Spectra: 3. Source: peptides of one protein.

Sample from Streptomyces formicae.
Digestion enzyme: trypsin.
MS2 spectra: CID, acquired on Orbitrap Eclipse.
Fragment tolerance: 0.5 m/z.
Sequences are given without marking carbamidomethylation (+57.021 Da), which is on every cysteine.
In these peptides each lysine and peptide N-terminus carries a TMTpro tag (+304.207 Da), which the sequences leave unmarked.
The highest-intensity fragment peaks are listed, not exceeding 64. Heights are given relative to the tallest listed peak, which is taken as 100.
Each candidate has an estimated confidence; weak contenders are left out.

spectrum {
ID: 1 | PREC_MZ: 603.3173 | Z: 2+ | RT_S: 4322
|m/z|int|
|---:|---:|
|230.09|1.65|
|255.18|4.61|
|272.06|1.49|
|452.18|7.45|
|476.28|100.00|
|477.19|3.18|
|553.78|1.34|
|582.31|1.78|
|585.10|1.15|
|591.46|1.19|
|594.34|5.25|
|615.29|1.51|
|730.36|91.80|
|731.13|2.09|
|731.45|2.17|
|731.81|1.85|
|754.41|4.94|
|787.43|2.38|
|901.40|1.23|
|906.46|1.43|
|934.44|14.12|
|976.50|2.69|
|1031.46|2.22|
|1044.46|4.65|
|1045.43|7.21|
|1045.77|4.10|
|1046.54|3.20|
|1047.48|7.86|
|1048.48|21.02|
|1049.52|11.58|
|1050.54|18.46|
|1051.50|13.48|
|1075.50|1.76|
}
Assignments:
ion	m/z
y2-NH3	255.18
b1	452.18
y4	476.28
y4 iso1	477.19
precursor-H2O²⁺	594.34
b2	615.29
b3	730.36
y6	754.41
b4	787.43
b5	934.44
b6	1031.46
Match: FYDGFPR
Est. probability: 99%

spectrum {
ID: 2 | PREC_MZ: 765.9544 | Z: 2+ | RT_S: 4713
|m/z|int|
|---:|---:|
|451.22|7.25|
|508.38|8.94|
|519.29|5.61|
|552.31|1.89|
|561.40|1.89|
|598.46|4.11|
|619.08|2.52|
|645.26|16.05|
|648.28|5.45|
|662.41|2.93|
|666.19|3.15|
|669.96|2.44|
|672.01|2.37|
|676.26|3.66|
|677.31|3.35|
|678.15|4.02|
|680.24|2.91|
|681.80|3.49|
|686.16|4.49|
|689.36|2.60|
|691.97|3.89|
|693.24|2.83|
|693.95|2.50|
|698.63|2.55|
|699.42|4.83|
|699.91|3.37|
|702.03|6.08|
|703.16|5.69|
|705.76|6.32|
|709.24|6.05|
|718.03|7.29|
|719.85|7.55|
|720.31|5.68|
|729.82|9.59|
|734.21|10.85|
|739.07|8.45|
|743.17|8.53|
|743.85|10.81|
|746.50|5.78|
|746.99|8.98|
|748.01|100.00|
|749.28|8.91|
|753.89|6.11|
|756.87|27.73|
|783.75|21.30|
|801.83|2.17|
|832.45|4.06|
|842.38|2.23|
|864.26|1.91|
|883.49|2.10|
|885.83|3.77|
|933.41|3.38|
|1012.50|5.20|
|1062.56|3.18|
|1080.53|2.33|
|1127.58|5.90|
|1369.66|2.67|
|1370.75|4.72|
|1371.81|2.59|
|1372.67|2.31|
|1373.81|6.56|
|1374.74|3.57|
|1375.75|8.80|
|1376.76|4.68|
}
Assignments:
ion	m/z
y1	451.22
b2	519.29
y2	598.46
b3	648.28
y3	699.42
precursor-H2O²⁺	756.87
b5	832.45
y5	883.49
b6	933.41
y6	1012.50
b7-H2O	1062.56
b7	1080.53
y7	1127.58
Match: VDELATFK
Est. probability: 99%

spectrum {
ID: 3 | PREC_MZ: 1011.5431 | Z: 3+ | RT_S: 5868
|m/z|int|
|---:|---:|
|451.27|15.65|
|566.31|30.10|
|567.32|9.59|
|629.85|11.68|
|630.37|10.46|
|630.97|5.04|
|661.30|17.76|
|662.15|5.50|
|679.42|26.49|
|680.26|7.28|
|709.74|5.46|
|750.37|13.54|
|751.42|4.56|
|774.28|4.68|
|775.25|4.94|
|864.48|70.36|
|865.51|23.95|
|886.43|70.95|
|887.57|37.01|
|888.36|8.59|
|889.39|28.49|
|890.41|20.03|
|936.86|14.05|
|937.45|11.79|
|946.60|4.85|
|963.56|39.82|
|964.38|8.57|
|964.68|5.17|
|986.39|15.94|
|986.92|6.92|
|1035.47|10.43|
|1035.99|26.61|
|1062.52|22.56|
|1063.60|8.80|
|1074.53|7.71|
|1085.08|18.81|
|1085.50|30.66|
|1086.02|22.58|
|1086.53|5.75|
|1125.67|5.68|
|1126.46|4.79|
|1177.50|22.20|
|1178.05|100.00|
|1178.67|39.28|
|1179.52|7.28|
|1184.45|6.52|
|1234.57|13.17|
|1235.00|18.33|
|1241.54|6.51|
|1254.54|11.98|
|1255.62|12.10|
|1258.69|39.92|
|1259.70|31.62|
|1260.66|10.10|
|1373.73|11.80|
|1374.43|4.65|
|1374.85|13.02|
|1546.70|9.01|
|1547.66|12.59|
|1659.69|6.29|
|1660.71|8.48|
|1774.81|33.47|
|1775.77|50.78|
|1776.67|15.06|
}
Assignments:
ion	m/z
y1	451.27
y2	566.31
y2 iso1	567.32
y9²⁺	629.85
y3-H2O	661.30
y3-H2O iso1	662.15
y3	679.42
y3 iso1	680.26
y4	750.37
y4 iso1	751.42
y5	864.48
y5 iso1	865.51
b5	886.43
b5 iso1	887.57
b14²⁺	936.86
y6-NH3	946.60
y6	963.56
y6 iso1	964.38
b15²⁺	986.39
b16²⁺	1035.99
y7	1062.52
y7 iso1	1063.60
y17²⁺	1074.53
b17²⁺	1085.50
b8	1125.67
b19²⁺	1178.05
b20²⁺	1234.57
b9	1254.54
y9	1258.69
y9 iso1	1259.70
y10	1373.73
b11	1546.70
b12	1659.69
b13	1774.81
Match: M[Oxidation]TFSVPAAEYELDPVVVNALDK
Est. probability: 99%

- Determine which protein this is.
  Citrate synthase (KY5_2891c, A0A291Q874).

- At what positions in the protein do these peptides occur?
  VDELATFK (101-108), FYDGFPR (124-130), MTFSVPAAEYELDPVVVNALDK (204-225).

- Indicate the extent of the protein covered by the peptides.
  Sequence coverage is 9% (37 of 432 residues).